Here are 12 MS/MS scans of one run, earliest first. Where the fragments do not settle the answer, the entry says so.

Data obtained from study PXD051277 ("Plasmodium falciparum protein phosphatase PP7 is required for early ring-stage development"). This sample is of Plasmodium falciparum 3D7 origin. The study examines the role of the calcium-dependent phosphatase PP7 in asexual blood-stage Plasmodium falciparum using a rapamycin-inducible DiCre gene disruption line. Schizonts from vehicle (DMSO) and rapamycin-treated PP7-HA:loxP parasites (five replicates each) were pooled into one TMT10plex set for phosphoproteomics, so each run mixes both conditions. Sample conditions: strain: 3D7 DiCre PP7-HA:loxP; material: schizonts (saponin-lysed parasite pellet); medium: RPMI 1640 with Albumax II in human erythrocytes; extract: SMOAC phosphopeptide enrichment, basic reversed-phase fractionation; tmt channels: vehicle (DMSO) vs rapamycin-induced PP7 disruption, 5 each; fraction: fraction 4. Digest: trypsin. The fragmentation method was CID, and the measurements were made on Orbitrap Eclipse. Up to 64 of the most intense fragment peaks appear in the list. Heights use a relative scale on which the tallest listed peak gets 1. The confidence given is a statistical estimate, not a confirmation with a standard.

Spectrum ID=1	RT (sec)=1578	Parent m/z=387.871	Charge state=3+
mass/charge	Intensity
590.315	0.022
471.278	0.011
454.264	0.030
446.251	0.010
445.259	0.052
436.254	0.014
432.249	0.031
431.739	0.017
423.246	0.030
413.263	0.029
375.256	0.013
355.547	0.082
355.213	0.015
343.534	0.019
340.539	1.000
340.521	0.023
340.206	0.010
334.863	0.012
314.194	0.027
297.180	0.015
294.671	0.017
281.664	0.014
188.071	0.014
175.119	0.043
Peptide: [+229.1629]-ATS[+79.9663]YVRR
Posterior probability: 65%
Lower-ranked matches: [+229.1629]-AT[+79.9663]SYVRR - 25%
Localization is not certain.
Observed mass: 1160.591 Da
Annotation, assuming the first: 175.119: y1, 297.180: y4++, 314.194: y2-NH3, 355.213: precursor-H3PO4+++, 413.263: y3-NH3, 445.259: b6-H3PO4++, 471.278: b3-H3PO4

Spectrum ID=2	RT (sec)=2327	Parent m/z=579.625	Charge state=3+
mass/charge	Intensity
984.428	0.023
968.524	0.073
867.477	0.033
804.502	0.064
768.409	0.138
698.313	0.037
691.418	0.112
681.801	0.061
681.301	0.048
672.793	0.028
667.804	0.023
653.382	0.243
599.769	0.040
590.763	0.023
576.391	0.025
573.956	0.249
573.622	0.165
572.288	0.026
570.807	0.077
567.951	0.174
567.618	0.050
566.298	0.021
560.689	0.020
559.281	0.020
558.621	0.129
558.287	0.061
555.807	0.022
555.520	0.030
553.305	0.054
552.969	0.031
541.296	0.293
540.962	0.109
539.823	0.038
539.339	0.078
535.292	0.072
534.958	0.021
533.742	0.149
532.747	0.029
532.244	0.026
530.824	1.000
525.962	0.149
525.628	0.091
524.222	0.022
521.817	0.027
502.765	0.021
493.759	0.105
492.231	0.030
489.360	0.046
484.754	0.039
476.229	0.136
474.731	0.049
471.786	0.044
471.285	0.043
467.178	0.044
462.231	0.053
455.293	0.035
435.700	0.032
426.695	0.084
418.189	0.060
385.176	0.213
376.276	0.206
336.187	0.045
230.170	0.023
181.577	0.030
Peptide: [+229.1629]-RS[+79.9663]TDTVDNYK[+229.1629]
Posterior probability: 85%
Lower-ranked matches: [+229.1629]-RST[+79.9663]DTVDNYK[+229.1629] - 15%
Localization is not certain.
Mods: a TMT 6/10/11-plex tag on the N-terminus, phosphorylation on S2 and a TMT 6/10/11-plex tag on K10
Molecular formula: C65[13C]8H120N17[15N]2O27P
Share of listed intensity explained: 40%
Cleavages seen: 6 of 9
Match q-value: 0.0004
Observed mass: 1735.853 Da
Annotation, assuming the first: 230.170: cleaved tag, 336.187: b4-H3PO4++, 376.276: y1, 385.176: b4++, 426.695: b5-H2O++, 435.700: b5++, 455.293: b2-H3PO4, 476.229: b6-H2O++, 493.759: b7-H3PO4++, 533.742: b7-H2O++, 539.339: y2, 573.622: precursor-H2O+++, 573.956: precursor-NH3+++, 590.763: b8-H2O++, 599.769: b8++, 653.382: y3, 672.793: b9-NH3++, 681.301: b9++, 681.801: b9++ isotope, 768.409: y4, 867.477: y5, 968.524: y6

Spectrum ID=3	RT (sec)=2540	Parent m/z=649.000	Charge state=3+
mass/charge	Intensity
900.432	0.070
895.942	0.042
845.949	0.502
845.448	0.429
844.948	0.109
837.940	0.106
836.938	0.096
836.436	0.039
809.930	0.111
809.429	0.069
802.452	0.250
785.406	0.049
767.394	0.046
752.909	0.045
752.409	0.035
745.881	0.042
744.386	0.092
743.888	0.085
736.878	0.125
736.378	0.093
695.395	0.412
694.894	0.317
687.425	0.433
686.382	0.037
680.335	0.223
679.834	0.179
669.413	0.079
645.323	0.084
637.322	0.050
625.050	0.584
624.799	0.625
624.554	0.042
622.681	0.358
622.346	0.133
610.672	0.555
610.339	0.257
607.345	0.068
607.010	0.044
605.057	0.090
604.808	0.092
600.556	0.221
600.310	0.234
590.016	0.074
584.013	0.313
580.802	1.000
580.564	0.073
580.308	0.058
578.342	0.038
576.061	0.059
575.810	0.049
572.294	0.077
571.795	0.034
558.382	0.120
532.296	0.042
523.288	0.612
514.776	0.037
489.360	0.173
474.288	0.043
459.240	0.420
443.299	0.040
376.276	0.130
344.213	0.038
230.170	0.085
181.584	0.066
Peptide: [+229.1629]-NDNK[+229.1629]DDES[+79.9663]LK[+229.1629]
Posterior probability: 99%
Mods: a TMT 6/10/11-plex tag on the N-terminus, a TMT 6/10/11-plex tag on K4, phosphorylation on S8 and a TMT 6/10/11-plex tag on K10
Molecular formula: C70[13C]12H137N17[15N]3O31P
Share of listed intensity explained: 47%
Cleavages seen: 7 of 9
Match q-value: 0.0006
Observed mass: 1943.978 Da
Annotation: 230.170: cleaved tag, 344.213: b1, 376.276: y1, 459.240: b2, 489.360: y2, 514.776: b5-NH3++, 523.288: b5++, 558.382: y3-H3PO4, 571.795: b6-H2O++, 572.294: b6-NH3++, 580.802: b6++, 645.323: b7++, 679.834: b8-H3PO4++, 680.335: b8-H3PO4++ isotope, 687.425: y4-H3PO4, 694.894: y8-H3PO4++, 695.395: y8-H3PO4++ isotope, 736.378: b9-H3PO4++, 736.878: b9-H3PO4++ isotope, 743.888: y8++, 744.386: y8++ isotope, 752.409: y9-H3PO4++, 752.909: y9-H3PO4++ isotope, 767.394: y4-H2O, 785.406: y4, 802.452: y5-H3PO4, 900.432: y5

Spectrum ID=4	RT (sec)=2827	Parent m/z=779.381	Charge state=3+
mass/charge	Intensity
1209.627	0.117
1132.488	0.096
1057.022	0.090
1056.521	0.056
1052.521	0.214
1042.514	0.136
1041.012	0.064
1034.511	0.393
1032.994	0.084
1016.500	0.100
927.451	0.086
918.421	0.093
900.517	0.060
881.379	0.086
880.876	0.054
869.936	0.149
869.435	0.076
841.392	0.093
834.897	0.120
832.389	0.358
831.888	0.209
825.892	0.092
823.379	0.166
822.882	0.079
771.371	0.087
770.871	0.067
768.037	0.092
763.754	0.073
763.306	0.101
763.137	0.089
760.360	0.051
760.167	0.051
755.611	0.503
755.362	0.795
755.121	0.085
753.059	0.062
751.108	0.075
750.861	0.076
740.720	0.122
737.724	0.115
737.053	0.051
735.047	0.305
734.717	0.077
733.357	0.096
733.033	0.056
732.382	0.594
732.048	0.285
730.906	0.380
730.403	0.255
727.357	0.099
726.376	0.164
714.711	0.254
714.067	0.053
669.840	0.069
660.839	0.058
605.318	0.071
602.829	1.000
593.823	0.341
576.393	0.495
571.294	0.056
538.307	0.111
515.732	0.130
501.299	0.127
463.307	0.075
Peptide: [+229.1629]-RDTFT[+79.9663]SDERNNDISK[+229.1629]
Posterior probability: 35%
Lower-ranked matches: [+229.1629]-RDTFTS[+79.9663]DERNNDISK[+229.1629] - 30%; [+229.1629]-RDT[+79.9663]FTSDERNNDISK[+229.1629] - 25%
Localization is not certain.
Observed mass: 2335.121 Da
Annotation, assuming the first: 463.307: y2, 501.299: b2, 538.307: y7++, 576.393: y3, 593.823: y8-H2O++, 602.829: y8++, 732.382: b4-NH3, 831.888: b12-H3PO4++, 832.389: b12-H3PO4++ isotope, 869.435: y13-H3PO4++, 869.936: y13-H3PO4++ isotope, 880.876: b12++, 881.379: b12++ isotope, 918.421: y13++, 1034.511: b7-H3PO4, 1132.488: b7

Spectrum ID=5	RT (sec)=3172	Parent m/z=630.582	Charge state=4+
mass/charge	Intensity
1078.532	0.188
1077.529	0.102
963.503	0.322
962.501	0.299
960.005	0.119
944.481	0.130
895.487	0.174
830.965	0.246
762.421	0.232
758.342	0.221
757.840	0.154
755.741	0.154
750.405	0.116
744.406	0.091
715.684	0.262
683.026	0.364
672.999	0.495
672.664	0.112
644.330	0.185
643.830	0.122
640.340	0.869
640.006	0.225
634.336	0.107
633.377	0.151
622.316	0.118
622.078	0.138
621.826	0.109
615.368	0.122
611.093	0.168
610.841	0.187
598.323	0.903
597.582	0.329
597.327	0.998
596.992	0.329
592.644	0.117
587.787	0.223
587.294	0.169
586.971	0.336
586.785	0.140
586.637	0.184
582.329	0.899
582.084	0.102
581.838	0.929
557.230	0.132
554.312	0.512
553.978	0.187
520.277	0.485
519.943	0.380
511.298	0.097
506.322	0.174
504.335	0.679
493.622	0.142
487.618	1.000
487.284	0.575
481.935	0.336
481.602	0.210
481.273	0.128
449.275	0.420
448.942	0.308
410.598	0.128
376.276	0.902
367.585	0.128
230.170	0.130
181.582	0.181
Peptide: [+229.1629]-SK[+229.1629]K[+229.1629]S[+79.9663]EDDAEEEQK[+229.1629]
Posterior probability: 55%
Lower-ranked matches: [+229.1629]-S[+79.9663]K[+229.1629]K[+229.1629]SEDDAEEEQK[+229.1629] - 45%
Localization is not certain.
Observed mass: 2518.299 Da
Annotation, assuming the first: 230.170: cleaved tag, 376.276: y1, 481.602: b6+++, 481.935: b6+++ isotope, 504.335: y2, 519.943: b7+++, 520.277: b7+++ isotope, 586.637: b9+++, 586.971: b9+++ isotope, 615.368: y3-H2O, 633.377: y3, 672.664: b11+++, 744.406: y4-H2O, 762.421: y4, 944.481: y6-H2O, 962.501: y6, 963.503: y6 isotope, 1077.529: y7

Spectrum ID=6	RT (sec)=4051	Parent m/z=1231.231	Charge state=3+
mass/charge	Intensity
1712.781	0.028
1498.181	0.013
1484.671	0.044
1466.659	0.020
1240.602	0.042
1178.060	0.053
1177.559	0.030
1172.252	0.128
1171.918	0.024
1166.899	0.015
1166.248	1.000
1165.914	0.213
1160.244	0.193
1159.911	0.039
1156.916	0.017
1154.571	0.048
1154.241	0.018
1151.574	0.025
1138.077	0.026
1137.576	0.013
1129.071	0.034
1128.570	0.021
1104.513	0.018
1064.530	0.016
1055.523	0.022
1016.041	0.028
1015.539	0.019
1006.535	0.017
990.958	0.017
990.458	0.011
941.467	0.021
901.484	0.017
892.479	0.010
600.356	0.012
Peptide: [+229.1629]-LQEGS[+79.9663]VC[+57.0215]RS[+79.9663]TK[+229.1629]DIDEDNYNNEETK[+229.1629]
Posterior probability: 35%
Lower-ranked matches: [+229.1629]-LQEGS[+79.9663]VC[+57.0215]RST[+79.9663]K[+229.1629]DIDEDNYNNEETK[+229.1629] - 15%; [+229.1629]-LQEGSVC[+57.0215]RS[+79.9663]T[+79.9663]K[+229.1629]DIDEDNYNNEETK[+229.1629] - 5%
Localization is not certain.
Observed mass: 3690.671 Da
Annotation, assuming the first: 600.356: b3, 941.467: b12-H3PO4++, 990.458: b12++, 990.958: b12++ isotope, 1055.523: b14-H3PO4++, 1104.513: b14++, 1177.559: b16-H3PO4++, 1178.060: b16-H3PO4++ isotope, 1240.602: y8, 1466.659: y10-H2O, 1484.671: y10, 1712.781: y12

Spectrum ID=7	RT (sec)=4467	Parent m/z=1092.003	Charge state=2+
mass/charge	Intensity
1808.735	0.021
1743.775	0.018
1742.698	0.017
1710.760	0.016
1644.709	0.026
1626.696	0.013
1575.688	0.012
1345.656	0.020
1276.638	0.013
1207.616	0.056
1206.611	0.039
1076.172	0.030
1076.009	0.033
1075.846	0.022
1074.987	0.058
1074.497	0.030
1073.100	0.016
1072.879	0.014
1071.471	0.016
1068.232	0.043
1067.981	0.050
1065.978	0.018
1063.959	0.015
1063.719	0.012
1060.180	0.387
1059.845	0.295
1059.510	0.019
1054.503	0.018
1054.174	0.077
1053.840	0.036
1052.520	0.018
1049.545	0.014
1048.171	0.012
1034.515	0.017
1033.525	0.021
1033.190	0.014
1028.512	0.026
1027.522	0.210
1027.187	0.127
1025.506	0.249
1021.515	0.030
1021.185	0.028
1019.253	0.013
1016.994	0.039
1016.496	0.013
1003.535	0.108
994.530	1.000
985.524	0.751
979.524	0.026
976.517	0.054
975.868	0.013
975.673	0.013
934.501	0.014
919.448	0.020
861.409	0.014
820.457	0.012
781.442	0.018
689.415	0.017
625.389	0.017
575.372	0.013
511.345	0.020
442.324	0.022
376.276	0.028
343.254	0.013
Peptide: [+229.1629]-IVS[+79.9663]NSS[+79.9663]GTNNMNAQK[+229.1629]
Posterior probability: 45%
Lower-ranked matches: [+229.1629]-IVS[+79.9663]NS[+79.9663]SGTNNMNAQK[+229.1629] - 35%; [+229.1629]-IVSNS[+79.9663]S[+79.9663]GTNNMNAQK[+229.1629] - 5%
Localization is not certain.
Observed mass: 2181.991 Da
Annotation, assuming the first: 343.254: b1, 376.276: y1, 442.324: b2, 511.345: b3-H3PO4, 575.372: y3, 625.389: b4-H3PO4, 689.415: y4, 820.457: y5, 934.501: y6, 1206.611: y9, 1207.616: y9 isotope

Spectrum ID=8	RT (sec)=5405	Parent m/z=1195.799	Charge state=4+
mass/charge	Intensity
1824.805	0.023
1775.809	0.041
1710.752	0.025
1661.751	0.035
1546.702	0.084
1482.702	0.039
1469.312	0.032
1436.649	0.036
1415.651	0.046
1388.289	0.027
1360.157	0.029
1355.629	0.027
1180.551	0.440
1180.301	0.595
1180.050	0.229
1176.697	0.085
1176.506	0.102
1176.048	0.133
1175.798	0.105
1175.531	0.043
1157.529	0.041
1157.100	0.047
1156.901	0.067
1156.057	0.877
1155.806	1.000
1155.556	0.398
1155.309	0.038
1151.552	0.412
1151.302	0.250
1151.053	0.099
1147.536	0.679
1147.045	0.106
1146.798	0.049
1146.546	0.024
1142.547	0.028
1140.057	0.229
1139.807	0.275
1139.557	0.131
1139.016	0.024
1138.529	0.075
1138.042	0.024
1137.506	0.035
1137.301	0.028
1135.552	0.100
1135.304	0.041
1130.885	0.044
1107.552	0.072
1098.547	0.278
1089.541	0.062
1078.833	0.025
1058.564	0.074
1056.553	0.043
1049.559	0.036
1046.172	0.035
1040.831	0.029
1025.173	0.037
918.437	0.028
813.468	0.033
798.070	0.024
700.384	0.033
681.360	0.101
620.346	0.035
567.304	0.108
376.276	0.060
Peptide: [+229.1629]-NENLLNENNM[+15.9949]DNINM[+15.9949]QEK[+229.1629]S[+79.9663]ETEEDLDLERDEDK[+229.1629]
Posterior probability: 85%
Lower-ranked matches: [+229.1629]-NENLLNENNM[+15.9949]DNINM[+15.9949]QEK[+229.1629]SET[+79.9663]EEDLDLERDEDK[+229.1629] - 5%
Localization is not certain.
Mods: a TMT 6/10/11-plex tag on the N-terminus, oxidation on M10, oxidation on M15, a TMT 6/10/11-plex tag on K18, phosphorylation on S19 and a TMT 6/10/11-plex tag on K33
Molecular formula: C182[13C]12H315N49[15N]3O81PS2
Share of listed intensity explained: 7%
Cleavages seen: 10 of 32
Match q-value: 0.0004
Observed mass: 4779.167 Da
Annotation, assuming the first: 376.276: y1, 567.304: y7++, 620.346: y3, 681.360: y9++, 700.384: b4, 813.468: b5, 918.437: y13++, 1056.553: b7, 1078.833: y22+++, 1436.649: y31+++, 1482.702: b11-CH4SO, 1546.702: b11

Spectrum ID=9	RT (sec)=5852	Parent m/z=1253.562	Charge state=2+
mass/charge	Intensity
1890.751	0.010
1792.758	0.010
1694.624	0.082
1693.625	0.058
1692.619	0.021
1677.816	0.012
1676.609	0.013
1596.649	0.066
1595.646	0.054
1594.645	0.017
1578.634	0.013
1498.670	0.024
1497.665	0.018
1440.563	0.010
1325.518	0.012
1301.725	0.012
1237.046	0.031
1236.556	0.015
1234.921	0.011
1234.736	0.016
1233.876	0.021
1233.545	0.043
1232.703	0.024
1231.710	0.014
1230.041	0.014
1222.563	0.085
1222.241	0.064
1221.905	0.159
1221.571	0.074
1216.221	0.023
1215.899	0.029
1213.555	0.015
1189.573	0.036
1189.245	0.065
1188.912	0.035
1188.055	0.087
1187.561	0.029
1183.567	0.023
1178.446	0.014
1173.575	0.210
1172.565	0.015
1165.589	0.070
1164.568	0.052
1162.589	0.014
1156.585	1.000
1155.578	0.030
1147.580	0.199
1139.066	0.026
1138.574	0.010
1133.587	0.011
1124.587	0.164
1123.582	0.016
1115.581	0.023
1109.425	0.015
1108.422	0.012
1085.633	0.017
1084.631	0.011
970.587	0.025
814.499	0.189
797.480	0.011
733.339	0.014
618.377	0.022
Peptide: [+229.1629]-TM[+15.9949]EGS[+79.9663]NYS[+79.9663]FNGVPVNQK[+229.1629]
Posterior probability: 70%
Lower-ranked matches: [+229.1629]-T[+79.9663]M[+15.9949]EGSNYS[+79.9663]FNGVPVNQK[+229.1629] - 10%; [+229.1629]-TM[+15.9949]EGSNY[+79.9663]S[+79.9663]FNGVPVNQK[+229.1629] - 5%
Localization is not certain.
Observed mass: 2505.109 Da
Annotation, assuming the first: 618.377: y3, 733.339: b5-H3PO4, 814.499: y5, 970.587: y7, 1084.631: y8, 1108.422: b7, 1109.425: b7 isotope, 1231.710: y9, 1594.645: b12-H3PO4, 1692.619: b12

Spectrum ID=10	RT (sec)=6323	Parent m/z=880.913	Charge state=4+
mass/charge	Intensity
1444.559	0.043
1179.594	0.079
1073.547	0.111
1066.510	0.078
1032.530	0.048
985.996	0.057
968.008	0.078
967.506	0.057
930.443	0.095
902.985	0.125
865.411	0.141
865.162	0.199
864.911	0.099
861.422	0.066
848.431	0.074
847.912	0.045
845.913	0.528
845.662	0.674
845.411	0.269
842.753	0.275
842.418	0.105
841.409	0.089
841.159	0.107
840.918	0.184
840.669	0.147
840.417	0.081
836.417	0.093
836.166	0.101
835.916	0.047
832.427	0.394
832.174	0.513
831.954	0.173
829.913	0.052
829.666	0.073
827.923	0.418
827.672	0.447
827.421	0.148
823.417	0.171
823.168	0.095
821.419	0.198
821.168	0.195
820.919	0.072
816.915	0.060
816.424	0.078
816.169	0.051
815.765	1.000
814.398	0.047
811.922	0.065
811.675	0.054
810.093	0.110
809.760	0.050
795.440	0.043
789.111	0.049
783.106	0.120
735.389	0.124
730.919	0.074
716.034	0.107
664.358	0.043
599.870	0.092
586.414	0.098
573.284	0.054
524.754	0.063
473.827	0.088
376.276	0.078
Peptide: [+229.1629]-LNYDM[+15.9949]T[+79.9663]TIT[+79.9663]EETNEFDHDVNK[+229.1629]K[+229.1629]
Posterior probability: 45%
Lower-ranked matches: [+229.1629]-LNYDM[+15.9949]TT[+79.9663]IT[+79.9663]EETNEFDHDVNK[+229.1629]K[+229.1629] - 40%
Localization is not certain.
Observed mass: 3519.623 Da
Annotation, assuming the first: 376.276: y1, 473.827: y4++, 599.870: y6++, 730.919: y8++, 735.389: b4, 795.440: y9++, 864.911: precursor-CH4SO++++, 865.162: precursor-CH4SO++++ isotope, 865.411: precursor-CH4SO++++ 2nd isotope, 902.985: y11++, 967.506: y12++, 968.008: y12++ isotope, 1066.510: b7-H3PO4, 1073.547: y14-H3PO4++, 1179.594: b8-H3PO4

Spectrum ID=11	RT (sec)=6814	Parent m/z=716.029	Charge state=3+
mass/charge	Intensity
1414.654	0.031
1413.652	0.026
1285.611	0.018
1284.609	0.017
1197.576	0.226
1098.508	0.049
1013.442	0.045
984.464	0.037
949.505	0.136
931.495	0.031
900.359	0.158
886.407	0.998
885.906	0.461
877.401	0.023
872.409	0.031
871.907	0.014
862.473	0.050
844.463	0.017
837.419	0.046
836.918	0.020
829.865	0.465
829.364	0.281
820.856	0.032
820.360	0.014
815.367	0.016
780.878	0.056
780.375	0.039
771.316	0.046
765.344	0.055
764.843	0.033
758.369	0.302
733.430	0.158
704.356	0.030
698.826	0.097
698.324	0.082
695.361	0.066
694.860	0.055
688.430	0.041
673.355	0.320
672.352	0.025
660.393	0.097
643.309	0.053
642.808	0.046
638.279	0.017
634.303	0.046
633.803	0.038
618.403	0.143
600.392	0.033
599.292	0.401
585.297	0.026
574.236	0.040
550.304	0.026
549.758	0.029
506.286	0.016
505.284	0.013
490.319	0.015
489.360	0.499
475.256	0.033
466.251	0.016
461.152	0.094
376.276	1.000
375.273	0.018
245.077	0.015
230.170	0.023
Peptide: [+229.1629]-S[+79.9663]FTLPENVSEDEIK[+229.1629]
Posterior probability: 60%
Lower-ranked matches: [+229.1629]-SFT[+79.9663]LPENVSEDEIK[+229.1629] - 35%
Localization is not certain.
Observed mass: 2145.065 Da
Annotation, assuming the first: 230.170: cleaved tag, 245.077: int(ED), 376.276: y1, 461.152: int(SEDE), 466.251: y6-H2O++, 475.256: y6++, 489.360: y2, 600.392: y3-H2O, 618.403: y3, 660.393: b4-H3PO4, 694.860: y10++, 695.361: y10++ isotope, 733.430: y4, 758.369: b4, 837.419: b5-H2O, 844.463: y5-H2O, 862.473: y5, 931.495: y6-H2O, 949.505: y6, 984.464: b6, 1098.508: b7, 1197.576: b8, 1284.609: b9, 1285.611: b9 isotope, 1413.652: b10, 1414.654: b10 isotope

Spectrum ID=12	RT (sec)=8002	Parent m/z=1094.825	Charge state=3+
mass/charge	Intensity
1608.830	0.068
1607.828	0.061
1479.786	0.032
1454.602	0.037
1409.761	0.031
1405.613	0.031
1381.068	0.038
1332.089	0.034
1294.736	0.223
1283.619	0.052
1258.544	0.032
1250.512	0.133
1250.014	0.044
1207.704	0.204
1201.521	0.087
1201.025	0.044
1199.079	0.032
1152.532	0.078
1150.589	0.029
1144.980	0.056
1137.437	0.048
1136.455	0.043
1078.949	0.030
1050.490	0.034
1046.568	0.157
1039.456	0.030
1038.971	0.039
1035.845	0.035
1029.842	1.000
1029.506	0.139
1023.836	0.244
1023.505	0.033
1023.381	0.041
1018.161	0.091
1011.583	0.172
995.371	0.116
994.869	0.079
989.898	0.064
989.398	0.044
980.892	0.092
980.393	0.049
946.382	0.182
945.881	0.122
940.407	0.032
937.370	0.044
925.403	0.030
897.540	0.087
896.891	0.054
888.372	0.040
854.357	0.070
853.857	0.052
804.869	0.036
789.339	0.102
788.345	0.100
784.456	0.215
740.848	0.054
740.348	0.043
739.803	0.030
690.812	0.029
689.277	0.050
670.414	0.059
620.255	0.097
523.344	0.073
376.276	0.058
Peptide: [+229.1629]-DC[+57.0215]DS[+79.9663]VHNINNVES[+79.9663]DSPVNINFFK[+229.1629]
Posterior probability: 99%
Mods: a TMT 6/10/11-plex tag on the N-terminus, carbamidomethylation on C2, phosphorylation on S4, phosphorylation on S13 and a TMT 6/10/11-plex tag on K23
Molecular formula: C129[13C]8H212N34[15N]2O51P2S
Share of listed intensity explained: 56%
Cleavages seen: 16 of 22
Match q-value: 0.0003
Observed mass: 3281.453 Da
Annotation: 376.276: y1, 523.344: y2, 620.255: b3, 670.414: y3, 689.277: b4-H3PO4, 690.812: b10-H3PO4++, 739.803: b10++, 740.348: b11-H3PO4++, 740.848: b11-H3PO4++ isotope, 784.456: y4, 788.345: b5-H3PO4, 789.339: b11++, 804.869: b12-H3PO4++, 853.857: b12++, 854.357: b12++ isotope, 888.372: b13-H3PO4++, 897.540: y5, 925.403: b6-H3PO4, 945.881: b14-H3PO4++, 946.382: b14-H3PO4++ isotope, 989.398: b15-H3PO4++, 989.898: b15-H3PO4++ isotope, 994.869: b14++, 995.371: b14++ isotope, 1011.583: y6, 1023.381: b6, 1039.456: b7-H3PO4, 1136.455: b17++, 1152.532: b8-H3PO4, 1199.079: y18++, 1201.025: b19-H3PO4++, 1201.521: b19-H3PO4++ isotope, 1207.704: y8, 1250.014: b19++, 1250.512: b8, 1294.736: y9, 1409.761: y10, 1607.828: y12-H3PO4, 1608.830: y12-H3PO4 isotope